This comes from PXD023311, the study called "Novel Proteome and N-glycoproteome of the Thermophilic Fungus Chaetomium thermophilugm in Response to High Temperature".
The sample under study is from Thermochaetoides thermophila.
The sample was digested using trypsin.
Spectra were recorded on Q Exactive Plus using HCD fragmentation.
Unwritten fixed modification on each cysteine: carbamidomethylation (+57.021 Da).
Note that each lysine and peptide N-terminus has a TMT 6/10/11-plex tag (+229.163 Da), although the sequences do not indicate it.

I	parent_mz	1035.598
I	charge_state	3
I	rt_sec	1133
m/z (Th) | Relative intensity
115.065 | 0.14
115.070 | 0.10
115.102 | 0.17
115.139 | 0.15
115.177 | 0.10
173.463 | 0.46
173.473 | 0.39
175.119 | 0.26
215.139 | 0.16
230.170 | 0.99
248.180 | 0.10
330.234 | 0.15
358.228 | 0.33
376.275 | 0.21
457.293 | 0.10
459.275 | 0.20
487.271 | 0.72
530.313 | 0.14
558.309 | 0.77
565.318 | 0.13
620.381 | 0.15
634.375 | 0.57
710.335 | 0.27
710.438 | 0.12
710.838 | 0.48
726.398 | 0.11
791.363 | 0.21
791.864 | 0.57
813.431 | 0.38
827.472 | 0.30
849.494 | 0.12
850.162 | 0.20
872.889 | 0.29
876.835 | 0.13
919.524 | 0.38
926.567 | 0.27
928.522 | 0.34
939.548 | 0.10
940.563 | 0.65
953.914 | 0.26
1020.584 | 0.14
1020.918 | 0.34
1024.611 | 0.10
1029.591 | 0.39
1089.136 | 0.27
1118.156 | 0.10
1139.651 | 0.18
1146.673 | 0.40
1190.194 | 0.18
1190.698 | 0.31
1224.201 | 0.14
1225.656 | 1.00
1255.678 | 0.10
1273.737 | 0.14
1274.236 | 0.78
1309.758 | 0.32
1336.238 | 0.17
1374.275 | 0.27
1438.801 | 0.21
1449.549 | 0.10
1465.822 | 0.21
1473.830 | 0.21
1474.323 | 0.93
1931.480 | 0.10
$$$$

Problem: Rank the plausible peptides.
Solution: QEAPASPKPASKPAETPAVTLGNR
Estimated probability: 0.99

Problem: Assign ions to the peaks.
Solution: 1225.66 -> y12; 230.17 -> tag ion; 1274.24 -> y21^2; 558.31 -> b3; 487.27 -> b2; 940.56 -> b12^2; 634.38 -> b8^2; 1146.67 -> y18^2; 1029.59 -> prec-18^3; 919.52 -> y16^2; 813.43 -> b6; 928.52 -> y9; 358.23 -> b1; 1309.76 -> y22^2; 1190.70 -> y19^2+i; 827.47 -> y8; 1089.14 -> b15^2; 1374.28 -> y23^2; 175.12 -> y1; 1465.82 -> b23^2; 1139.65 -> b16^2; 1190.19 -> y19^2; 215.14 -> int(TL); 330.23 -> a1; 530.31 -> a3; 710.44 -> int(PASPK); 726.40 -> b5; 1024.61 -> b14^2

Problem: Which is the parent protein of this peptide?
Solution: dihydrolipoyllysine-residue succinyltransferase (CTHT_0048180, G0SAX9, Chaetomium thermophilum), residues 164 to 187.

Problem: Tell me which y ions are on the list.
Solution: y1, y8, y9, y12, y16, y18, y19, y21, y22 and y23.